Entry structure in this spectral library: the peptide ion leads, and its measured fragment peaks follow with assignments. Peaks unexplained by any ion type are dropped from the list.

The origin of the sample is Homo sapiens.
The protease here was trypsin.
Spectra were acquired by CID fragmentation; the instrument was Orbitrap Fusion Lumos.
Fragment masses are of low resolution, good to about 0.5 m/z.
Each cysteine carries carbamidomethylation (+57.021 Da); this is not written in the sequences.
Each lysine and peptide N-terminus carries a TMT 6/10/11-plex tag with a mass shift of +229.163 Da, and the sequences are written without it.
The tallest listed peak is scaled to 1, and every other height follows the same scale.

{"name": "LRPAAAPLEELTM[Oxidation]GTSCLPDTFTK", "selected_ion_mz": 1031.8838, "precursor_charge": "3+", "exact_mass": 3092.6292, "ions": [[469.2,0.025,"y6++"],[477.3,0.059,"y2+"],[624.4,0.059,"y3+"],[625.2,0.026,"y3+ isotope"],[639.4,0.115,"b10++ or a4+"],[696.0,0.092,"b11++"],[725.4,0.160,"y4+"],[737.5,0.089,"b12-H2O++"],[746.4,0.138,"b12++"],[809.5,0.079,"b6+"],[811.1,0.113,"b13-H2O++"],[820.0,0.115,"b13++"],[840.4,0.033,"y5+"],[848.5,0.074,"b14++"],[852.6,0.033,"y13++"],[899.0,0.169,"b15++"],[933.6,0.099,"b16-H2O++"],[937.5,1.000,"y6+"],[938.5,0.185,"y6+ isotope"],[942.5,0.119,"b16++"],[1001.6,0.071,"b8-H2O+"],[1013.5,0.143,"b17-H2O++"],[1019.7,0.061,"b8+"],[1050.5,0.140,"y7+"],[1051.6,0.042,"y7+ isotope"],[1079.1,0.611,"b18++"],[1148.6,0.037,"b9+"],[1185.2,0.159,"b20++"],[1210.5,0.147,"y8+"],[1211.6,0.036,"y8+ isotope"],[1235.6,0.059,"b21++"],[1277.7,0.049,"b10+"],[1297.6,0.161,"y9+"],[1298.6,0.038,"y9+ isotope"],[1309.2,0.062,"b22++"],[1359.7,0.035,"b23++"],[1390.8,0.094,"b11+"],[1398.6,0.042,"y10+"],[1437.7,0.031,"y11-H2O+"],[1455.6,0.143,"y11+"],[1456.6,0.030,"y11+ isotope"],[1491.7,0.053,"b12+"],[1492.7,0.029,"b12+ isotope"],[1602.7,0.044,"y12+"],[1638.8,0.047,"b13+"],[1703.7,0.029,"y13+"]]}
Match probability: 0.99

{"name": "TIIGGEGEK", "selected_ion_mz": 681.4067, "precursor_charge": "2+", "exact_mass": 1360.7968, "ions": [[303.2,0.046,"a1+"],[331.2,0.270,"b1+"],[376.3,0.320,"y1+"],[377.2,0.021,"y1+ isotope"],[416.3,0.097,"a2+"],[426.3,0.078,"b2-H2O+"],[444.3,0.544,"b2+"],[445.3,0.019,"b2+ isotope"],[505.3,0.032,"y2+"],[529.4,0.088,"a3+"],[557.4,0.564,"b3+"],[558.2,0.039,"b3+ isotope"],[562.3,0.454,"y3+"],[563.3,0.015,"y3+ isotope"],[614.4,0.211,"b4+"],[615.4,0.019,"b4+ isotope"],[671.4,0.063,"b5+"],[672.4,0.431,"precursor-H2O++"],[691.4,0.069,"y4+"],[748.4,0.247,"y5+"],[800.4,0.368,"b6+"],[805.5,1.000,"y6+"],[806.5,0.015,"y6+ isotope"],[857.5,0.033,"b7+"],[900.5,0.023,"y7-H2O+"],[918.5,0.729,"y7+"],[919.3,0.058,"y7+ isotope"],[958.6,0.044,"a8+"],[986.6,0.350,"b8+"],[1031.5,0.339,"y8+"],[1032.5,0.040,"y8+ isotope"]]}
Match probability: 0.99

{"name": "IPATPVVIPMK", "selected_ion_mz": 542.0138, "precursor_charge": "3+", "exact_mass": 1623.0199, "ions": [[302.9,0.425,"y3++"],[343.2,0.021,"b1+"],[359.4,0.097,"y4++ or y1-NH3+"],[376.2,0.070,"y1+"],[377.3,0.021,"y1+ isotope"],[405.0,0.057,"b6++"],[454.6,0.843,"b7++"],[458.4,0.035,"y6++"],[490.3,0.086,"y2-NH3+"],[507.4,0.062,"y2+"],[508.4,0.024,"y2+ isotope"],[510.8,0.485,"b8++"],[511.4,1.000,"b3+"],[604.3,0.811,"y3+"],[717.4,0.027,"y4+"],[808.5,0.033,"b6+"],[907.7,0.075,"b7+"],[1020.6,0.065,"b8+"]]}
Match probability: 0.99

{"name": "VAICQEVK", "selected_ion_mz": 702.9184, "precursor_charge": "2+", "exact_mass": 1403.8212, "ions": [[301.3,0.182,"a1+"],[329.2,0.386,"b1+"],[372.3,0.059,"a2+"],[376.3,0.420,"y1+"],[377.1,0.013,"y1+ isotope"],[400.3,0.547,"b2+"],[401.2,0.016,"b2+ isotope"],[475.4,0.427,"y2+"],[485.4,0.089,"a3+"],[513.4,0.515,"b3+"],[514.4,0.015,"b3+ isotope"],[586.4,0.038,"y3-H2O+"],[604.4,0.198,"y3+"],[645.4,0.056,"a4+"],[673.4,0.206,"b4+"],[674.5,0.010,"b4+ isotope"],[694.2,0.294,"precursor-H2O++"],[714.5,0.023,"y4-H2O+"],[715.5,0.057,"y4-NH3+"],[732.5,0.197,"y4+"],[773.5,0.040,"a5+"],[801.4,0.157,"b5+"],[802.4,0.010,"b5+ isotope"],[874.4,0.026,"y5-H2O+"],[875.5,0.087,"y5-NH3+"],[892.6,0.811,"y5+"],[902.6,0.062,"a6+"],[930.5,0.530,"b6+"],[931.6,0.026,"b6+ isotope"],[1001.5,0.044,"a7+"],[1005.6,0.438,"y6+"],[1006.5,0.027,"y6+ isotope"],[1029.6,0.368,"b7+"],[1030.6,0.023,"b7+ isotope"],[1076.6,1.000,"y7+"],[1077.7,0.054,"y7+ isotope"]]}
Match probability: 0.99

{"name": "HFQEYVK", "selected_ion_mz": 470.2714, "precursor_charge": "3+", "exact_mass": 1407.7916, "ions": [[238.2,0.021,"y2++"],[257.8,0.029,"b2++"],[319.8,0.055,"y3++"],[321.7,0.447,"b3++"],[367.2,0.159,"b1+"],[375.2,0.022,"y4-H2O++"],[376.3,0.801,"y1+"],[386.2,1.000,"b4++"],[439.3,0.050,"y5-H2O++"],[448.3,0.023,"y5++"],[464.4,0.301,"precursor-H2O+++"],[475.3,0.378,"y2+"],[476.3,0.029,"y2+ isotope"],[514.3,0.205,"b2+"],[515.3,0.011,"b2+ isotope"],[517.2,0.179,"b6++"],[521.8,0.042,"y6++"],[638.4,0.322,"y3+"],[639.4,0.018,"y3+ isotope"],[642.3,0.105,"b3+"],[767.4,0.174,"y4+"],[768.4,0.014,"y4+ isotope"],[771.4,0.179,"b4+"],[772.4,0.015,"b4+ isotope"],[934.5,0.053,"b5+"]]}
Match probability: 0.99